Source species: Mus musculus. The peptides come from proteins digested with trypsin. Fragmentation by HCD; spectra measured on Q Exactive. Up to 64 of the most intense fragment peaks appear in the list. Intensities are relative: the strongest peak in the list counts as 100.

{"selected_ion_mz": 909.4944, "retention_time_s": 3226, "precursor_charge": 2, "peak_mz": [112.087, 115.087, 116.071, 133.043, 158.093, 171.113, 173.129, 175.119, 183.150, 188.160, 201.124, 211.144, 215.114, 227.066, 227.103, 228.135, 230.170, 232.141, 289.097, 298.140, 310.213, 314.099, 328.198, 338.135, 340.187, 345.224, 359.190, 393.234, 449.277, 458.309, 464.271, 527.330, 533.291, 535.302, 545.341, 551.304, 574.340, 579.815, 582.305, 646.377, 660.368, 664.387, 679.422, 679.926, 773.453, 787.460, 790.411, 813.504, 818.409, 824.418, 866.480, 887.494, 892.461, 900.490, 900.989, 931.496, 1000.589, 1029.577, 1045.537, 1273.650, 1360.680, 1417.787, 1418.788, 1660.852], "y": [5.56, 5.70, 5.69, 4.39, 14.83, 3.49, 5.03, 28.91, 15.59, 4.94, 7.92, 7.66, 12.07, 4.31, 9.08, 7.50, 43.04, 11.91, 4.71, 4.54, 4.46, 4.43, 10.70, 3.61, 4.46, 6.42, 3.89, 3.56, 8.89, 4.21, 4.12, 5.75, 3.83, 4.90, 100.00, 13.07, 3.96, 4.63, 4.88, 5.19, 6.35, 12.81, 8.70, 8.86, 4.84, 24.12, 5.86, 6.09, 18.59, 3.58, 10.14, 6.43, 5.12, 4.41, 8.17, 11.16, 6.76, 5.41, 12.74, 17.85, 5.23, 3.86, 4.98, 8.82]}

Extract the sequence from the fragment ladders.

Precursor m/z = 909.4944, charge = 2+, neutral mass = 1816.974 Da.

Series: y; read from: C-terminus; start: water plus a proton (19.018):
y1 175.119: +156.101 = R
y2 232.141: +57.022 = G
y3 345.224: +113.083 = L/I
y4 458.309: +113.085 = L/I
y5 545.341: +87.032 = S
y6 660.368: +115.027 = D
y7 773.453: +113.085 = L/I
y8 887.494: +114.041 = N
y9 1000.589: +113.095 = L/I
Final y -> MH+: 817.39 = a gap, not read here

Take a proton (1.007) as the start and read the b series from the N-terminus:
b(n) 818.409: +817.402 = a gap, not read here
b(n) 931.496: +113.087 = L/I
b(n) 1045.537: +114.041 = N
b(n) 1273.650: +228.113 = possibly D + L/I, or E + V, or M + P
b(n) 1360.680: +87.030 = S

Combined: <817.402>LNLDSLLGR. These steps give only the mass of each gap. Each L may be isoleucine.

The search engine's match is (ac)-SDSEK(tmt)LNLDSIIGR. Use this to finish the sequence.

817.402 Da is (ac)-SDSEK(tmt), whose residues add up to 817.402.
The peptide's calculated mass is 1816.973 Da.

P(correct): 0.99
Fragment matches: 112.087 [imm R-17]; 158.093 [y(1)-17]; 171.113 [int(IG)]; 173.129 [int(SI-28)]; 175.119 [y(1)]; 201.124 [int(SI)]; 215.114 [y(2)-17]; 227.066 [b(2)-18]; 228.135 [int(LN)]; 230.170 [tag ion]; 232.141 [y(2)]; 314.099 [b(3)-18]; 328.198 [y(3)-17]; 345.224 [y(3)]; 458.309 [y(4)]; 527.330 [y(5)-18]; 545.341 [y(5)]; 574.340 [int(SEK(tmt))]; 579.815 [b(8)^2]; 660.368 [y(6)]; 679.422 [y(10)^2]; 679.926 [y(10)^2 M+1]; 773.453 [y(7)]; 787.460 [y(12)^2]; 790.411 [a(5)]; 818.409 [b(5)]; 887.494 [y(8)]; 900.490 [p-18^2]; 900.989 [p-17^2]; 931.496 [b(6)]; 1000.589 [y(9)]; 1045.537 [b(7)]; 1273.650 [b(9)]; 1360.680 [b(10)]